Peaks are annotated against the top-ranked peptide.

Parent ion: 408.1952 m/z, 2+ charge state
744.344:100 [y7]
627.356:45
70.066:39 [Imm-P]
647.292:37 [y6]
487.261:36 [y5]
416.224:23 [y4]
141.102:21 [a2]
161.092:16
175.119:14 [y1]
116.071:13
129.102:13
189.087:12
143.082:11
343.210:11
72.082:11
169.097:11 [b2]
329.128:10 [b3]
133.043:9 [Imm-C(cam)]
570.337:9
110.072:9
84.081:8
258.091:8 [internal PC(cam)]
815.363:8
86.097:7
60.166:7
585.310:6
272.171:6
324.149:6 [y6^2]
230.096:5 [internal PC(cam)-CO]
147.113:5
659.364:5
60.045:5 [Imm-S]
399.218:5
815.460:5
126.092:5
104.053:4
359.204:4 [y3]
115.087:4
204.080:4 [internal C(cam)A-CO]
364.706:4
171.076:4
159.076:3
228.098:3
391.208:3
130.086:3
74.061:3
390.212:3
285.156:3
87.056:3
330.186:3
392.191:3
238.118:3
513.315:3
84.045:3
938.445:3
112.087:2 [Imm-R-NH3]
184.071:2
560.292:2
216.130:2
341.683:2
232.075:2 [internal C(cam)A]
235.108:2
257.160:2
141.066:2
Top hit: APC(cam)AGPSR
Confidence: 99%
Alternative assignments: n/a
Molecular formula: C32H54N12O11S
Calculated monoisotopic mass: 814.3756 Da
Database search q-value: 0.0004

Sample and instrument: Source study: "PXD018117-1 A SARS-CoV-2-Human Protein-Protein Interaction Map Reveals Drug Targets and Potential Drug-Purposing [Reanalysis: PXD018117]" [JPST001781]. Cleavage enzyme: trypsin. MS instrument: Q Exactive Plus.